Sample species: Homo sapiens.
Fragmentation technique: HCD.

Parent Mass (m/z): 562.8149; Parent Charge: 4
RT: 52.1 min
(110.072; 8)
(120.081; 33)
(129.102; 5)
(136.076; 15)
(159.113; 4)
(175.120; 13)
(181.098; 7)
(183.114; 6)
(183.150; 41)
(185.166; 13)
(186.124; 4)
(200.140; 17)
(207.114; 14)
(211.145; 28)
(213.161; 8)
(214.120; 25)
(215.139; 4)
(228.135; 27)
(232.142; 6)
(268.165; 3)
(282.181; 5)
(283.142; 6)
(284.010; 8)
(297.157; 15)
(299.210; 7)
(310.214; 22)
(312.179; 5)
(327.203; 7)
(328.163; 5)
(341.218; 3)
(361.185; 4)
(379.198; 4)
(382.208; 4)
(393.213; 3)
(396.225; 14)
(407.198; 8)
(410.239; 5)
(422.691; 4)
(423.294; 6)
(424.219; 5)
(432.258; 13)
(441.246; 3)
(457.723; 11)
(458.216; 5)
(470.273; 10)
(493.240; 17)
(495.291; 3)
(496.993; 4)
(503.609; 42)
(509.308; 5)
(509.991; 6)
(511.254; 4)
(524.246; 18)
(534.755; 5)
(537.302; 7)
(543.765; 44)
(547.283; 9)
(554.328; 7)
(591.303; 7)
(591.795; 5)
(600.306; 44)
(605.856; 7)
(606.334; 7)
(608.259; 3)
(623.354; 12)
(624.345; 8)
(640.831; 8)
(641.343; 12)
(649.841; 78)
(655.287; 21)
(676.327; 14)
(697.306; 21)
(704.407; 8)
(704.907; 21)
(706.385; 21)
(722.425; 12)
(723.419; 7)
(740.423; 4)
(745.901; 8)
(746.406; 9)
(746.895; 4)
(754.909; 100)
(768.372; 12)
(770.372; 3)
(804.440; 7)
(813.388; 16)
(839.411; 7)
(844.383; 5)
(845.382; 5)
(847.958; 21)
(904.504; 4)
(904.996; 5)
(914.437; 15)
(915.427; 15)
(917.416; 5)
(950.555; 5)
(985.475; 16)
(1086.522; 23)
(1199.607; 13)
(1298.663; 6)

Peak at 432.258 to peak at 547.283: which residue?
Peak-to-peak difference 115.025; matches aspartate (D), residue mass 115.027.

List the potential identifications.
GGVINLSVPIVLTATHEDKER [0.99]

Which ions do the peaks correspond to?
y1	175.120
y3	432.258
y4	547.283
y5	676.327
y6	813.388
y6^2+	407.198
y7	914.437
y7^2+	457.723
y8	985.475
y8^2+	493.240
y9	1086.522
y9^2+	543.765
y10	1199.607
y10^2+	600.306
y11	1298.663
y11^2+	649.841
y12^2+	706.385
y13^2+	754.909
y13^3+	503.609
y14^2+	804.440
y15^2+	847.958
y16^2+	904.504
y17^3+	641.343
b3	214.120
b4	327.203
b5	441.246
b6	554.328
b8	740.423
y9-H2O^2+	534.755
y10-H2O^2+	591.303
y10-NH3^2+	591.795
y11-H2O^2+	640.831
y13-H2O^2+	745.901
y13-NH3^2+	746.406
b5-NH3	424.219
b6-NH3	537.302
b7-H2O	623.354
b7-NH3	624.345
b8-H2O	722.425
a3	186.124
a4	299.210
int. PI-CO	183.150
int. VI-CO	185.166
int. IN-CO	200.140
int. PI	211.145
int. VI	213.161
int. LT	215.139
int. IN	228.135
int. VPI	310.214
int. INL	341.218
immonium H	110.072